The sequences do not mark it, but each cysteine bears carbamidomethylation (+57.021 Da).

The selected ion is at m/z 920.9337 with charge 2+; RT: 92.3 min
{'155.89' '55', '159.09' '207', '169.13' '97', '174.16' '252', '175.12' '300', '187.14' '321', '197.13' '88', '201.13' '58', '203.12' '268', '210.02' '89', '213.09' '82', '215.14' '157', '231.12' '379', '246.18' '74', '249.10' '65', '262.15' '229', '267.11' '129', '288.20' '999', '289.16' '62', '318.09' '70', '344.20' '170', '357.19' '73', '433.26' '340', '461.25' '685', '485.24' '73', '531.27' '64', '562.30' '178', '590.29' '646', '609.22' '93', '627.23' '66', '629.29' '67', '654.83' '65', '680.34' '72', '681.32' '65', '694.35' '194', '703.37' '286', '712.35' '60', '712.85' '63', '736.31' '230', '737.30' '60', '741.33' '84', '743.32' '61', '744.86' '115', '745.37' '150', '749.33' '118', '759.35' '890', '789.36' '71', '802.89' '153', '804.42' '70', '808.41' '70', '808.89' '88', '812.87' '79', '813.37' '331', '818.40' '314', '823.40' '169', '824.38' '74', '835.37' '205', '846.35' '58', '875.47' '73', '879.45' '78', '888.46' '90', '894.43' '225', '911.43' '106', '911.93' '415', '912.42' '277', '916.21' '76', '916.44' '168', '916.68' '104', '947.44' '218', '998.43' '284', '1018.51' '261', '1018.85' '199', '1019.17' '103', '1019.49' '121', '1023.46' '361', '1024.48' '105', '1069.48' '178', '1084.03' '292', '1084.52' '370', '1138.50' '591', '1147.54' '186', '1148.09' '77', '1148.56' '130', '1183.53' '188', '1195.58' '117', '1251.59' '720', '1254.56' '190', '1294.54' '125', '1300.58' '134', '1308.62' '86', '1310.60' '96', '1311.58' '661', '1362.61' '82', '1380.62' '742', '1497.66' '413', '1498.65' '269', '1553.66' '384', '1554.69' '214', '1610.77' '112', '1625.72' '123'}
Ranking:
* [-17.0265]-QLVHELDEAEYQDIR, 99%
Modified residues: cyclisation to pyroglutamate on the N-terminus; Molecular formula: C80H121N21O29; Backbone bonds with an ion: 12 of 14; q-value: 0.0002; Protein's organism: Cricetulus griseus; Precursor neutral mass: 1839.853 Da; Order not fixed by the main ion series: Q1-L2, Q12-D13
Fragment matches:
  288.20 y2
  759.35 y12++
  1380.62 y11
  1251.59 y10
  461.25 b4
  590.29 b5
  1138.50 y9
  911.93 prec-H2O++
  1553.66 b13
  1023.46 y8
  433.26 a4
  818.40 b7
  175.12 y1
  703.37 b6
  912.42 prec-NH3++
  894.43 y7
  947.44 b8
  694.35 y5
  1147.54 b10
  562.30 a5
  823.40 y6
  267.11 int. HE
  1310.60 b11
  197.13 a2
  808.89 y13++
  1362.61 y11-H2O
  249.10 int. HE-H2O

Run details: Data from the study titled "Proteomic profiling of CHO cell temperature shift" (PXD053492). Source organism: Cricetulus griseus. Sample conditions: strain: CHO-K1 (monoclonal antibody producing); material: cells; medium: SFM-II; treatment: 37 °C (no shift). Protein cleavage by trypsin. Spectra were acquired by HCD fragmentation; the instrument was Orbitrap Eclipse.